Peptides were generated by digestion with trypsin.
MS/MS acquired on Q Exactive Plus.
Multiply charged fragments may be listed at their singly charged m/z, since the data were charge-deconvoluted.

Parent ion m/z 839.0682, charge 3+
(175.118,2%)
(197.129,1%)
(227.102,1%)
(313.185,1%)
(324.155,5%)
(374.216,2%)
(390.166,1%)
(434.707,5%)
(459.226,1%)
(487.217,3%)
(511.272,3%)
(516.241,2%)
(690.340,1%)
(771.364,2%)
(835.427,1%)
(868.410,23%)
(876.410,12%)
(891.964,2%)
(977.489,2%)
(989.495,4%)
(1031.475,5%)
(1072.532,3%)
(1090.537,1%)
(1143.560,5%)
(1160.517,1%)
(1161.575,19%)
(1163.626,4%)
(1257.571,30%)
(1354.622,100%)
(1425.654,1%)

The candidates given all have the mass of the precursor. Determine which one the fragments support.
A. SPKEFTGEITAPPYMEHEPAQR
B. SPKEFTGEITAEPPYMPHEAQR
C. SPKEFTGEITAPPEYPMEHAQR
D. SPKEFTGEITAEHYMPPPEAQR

C fits best. Per candidate, the matched b and y ions number 12 for A, 14 for B, 18 for C and 10 for D.

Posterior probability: 99%
Fragment ions: 175.118: y1 +R; 374.216: y3 +AQ; 511.272: y4 +H; 771.364: y6 +ME; 868.410: y7 +P; 434.707: y7++; 1031.475: y8 +Y; 516.241: y8++; 1160.517: y9 +E; 1257.571: y10 +P; 1354.622: y11 +P; 1425.654: y12 +A; 313.185: b3 +SPK; 690.340: b6 +EFT; 876.410: b8 +GE; 989.495: b9 +I; 1090.537: b10 +T; 1161.575: b11 +A; 1072.532: b10-H2O; 1143.560: b11-H2O; 227.102: internal-PE; 324.155: internal-PPE; 390.166: internal-PEY; 487.217: internal-PPEY